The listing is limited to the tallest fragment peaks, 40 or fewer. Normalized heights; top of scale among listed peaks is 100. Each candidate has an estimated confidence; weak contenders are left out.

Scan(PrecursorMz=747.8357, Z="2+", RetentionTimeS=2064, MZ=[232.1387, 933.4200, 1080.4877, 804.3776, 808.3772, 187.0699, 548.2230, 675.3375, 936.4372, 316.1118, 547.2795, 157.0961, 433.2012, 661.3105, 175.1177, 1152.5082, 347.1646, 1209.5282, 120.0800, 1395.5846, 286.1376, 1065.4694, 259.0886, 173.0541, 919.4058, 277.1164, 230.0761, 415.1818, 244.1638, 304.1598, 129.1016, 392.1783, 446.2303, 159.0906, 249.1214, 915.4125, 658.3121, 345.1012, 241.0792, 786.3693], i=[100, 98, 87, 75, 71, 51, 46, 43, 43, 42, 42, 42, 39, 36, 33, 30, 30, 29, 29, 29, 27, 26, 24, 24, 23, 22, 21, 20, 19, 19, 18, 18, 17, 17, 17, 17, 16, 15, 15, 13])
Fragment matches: 175.1177 = y1, 232.1387 = y2, 347.1646 = y3, 446.2303 = y4, 547.2795 = y5, 675.3375 = y6, 804.3776 = y7, 933.4200 = y8, 1080.4877 = y9, 1209.5282 = y10, 1395.5846 = y12, 157.0961 = b2, 286.1376 = b3, 415.1818 = b4, 658.3121 = y6-NH3, 786.3693 = y7-H2O, 915.4125 = y8-H2O, 129.1016 = a2, 173.0541 = internal DG, 187.0699 = internal GE, 241.0792 = internal EE-H2O, 249.1214 = internal EF-CO, 259.0886 = internal EE, 277.1164 = internal EF, 316.1118 = internal GEE, 120.0800 = immonium F
Match: VGEEFEEQTVDGR (99%)
Calculated mass: 1493.6634 Da; Precursor mass error: -4.4 ppm; Cleavages seen: 12 of 12; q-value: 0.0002; Protein match: Cellular retinoic acid-binding protein 2 (CRABP2, P29373); Protein's organism: Homo sapiens

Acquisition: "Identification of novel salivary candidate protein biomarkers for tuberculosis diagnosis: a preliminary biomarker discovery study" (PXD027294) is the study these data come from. This one is from Homo sapiens. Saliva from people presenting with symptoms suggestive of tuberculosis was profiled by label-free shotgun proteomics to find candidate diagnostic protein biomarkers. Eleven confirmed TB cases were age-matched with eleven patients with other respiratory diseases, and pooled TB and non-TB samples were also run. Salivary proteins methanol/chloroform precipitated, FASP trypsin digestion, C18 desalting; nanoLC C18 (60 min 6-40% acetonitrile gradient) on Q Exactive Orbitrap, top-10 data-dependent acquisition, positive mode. Protein cleavage by trypsin. Precursors were fragmented using HCD; instrument: Q Exactive.